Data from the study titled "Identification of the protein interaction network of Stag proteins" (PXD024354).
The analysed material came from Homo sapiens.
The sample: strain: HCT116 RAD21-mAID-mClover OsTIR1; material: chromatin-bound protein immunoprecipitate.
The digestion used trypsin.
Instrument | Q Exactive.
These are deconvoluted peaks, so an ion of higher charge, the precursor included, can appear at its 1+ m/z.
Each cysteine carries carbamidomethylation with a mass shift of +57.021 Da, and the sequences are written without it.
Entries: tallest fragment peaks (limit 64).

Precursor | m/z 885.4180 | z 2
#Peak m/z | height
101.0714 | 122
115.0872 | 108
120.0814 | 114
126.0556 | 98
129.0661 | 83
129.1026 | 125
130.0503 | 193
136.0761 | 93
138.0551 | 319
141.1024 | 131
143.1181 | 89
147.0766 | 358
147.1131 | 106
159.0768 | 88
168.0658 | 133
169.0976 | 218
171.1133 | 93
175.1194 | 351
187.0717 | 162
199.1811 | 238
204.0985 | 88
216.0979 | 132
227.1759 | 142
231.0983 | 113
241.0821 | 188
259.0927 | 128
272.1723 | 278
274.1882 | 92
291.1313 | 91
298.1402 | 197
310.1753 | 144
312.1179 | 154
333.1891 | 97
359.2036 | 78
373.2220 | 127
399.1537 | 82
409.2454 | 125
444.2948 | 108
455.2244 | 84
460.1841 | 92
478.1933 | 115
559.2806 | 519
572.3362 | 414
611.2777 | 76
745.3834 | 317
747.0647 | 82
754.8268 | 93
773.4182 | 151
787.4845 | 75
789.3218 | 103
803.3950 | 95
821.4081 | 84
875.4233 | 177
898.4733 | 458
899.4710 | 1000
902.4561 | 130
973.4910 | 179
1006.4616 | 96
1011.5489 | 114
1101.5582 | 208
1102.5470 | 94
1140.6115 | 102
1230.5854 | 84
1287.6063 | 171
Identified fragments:
559.2806 → y5+
175.1194 → y1+
1101.5582 → y11+
973.4910 → y9+
1287.6063 → y13+
773.4182 → y7+
902.4561 → y8+
333.1891 → y3+
1230.5854 → y12+
Top hit: GGAPAEGEGAAETLPEASR
Confidence in the match: near certain
PTMs: none
Formula: C72H116N22O30
Calculated monoisotopic mass: 1768.8228 Da
Precursor error: -0.7 ppm
Explained intensity: 18%
Bonds covered: 9 of 18
Source protein: DNA (cytosine-5)-methyltransferase 3A (DNMT3A, Q9Y6K1)
Species: Homo sapiens
Neutral mass: 1768.821 Da
Order taken from the database: G1-E6, G9-A10, T13-L14, P15-E16, A17-S18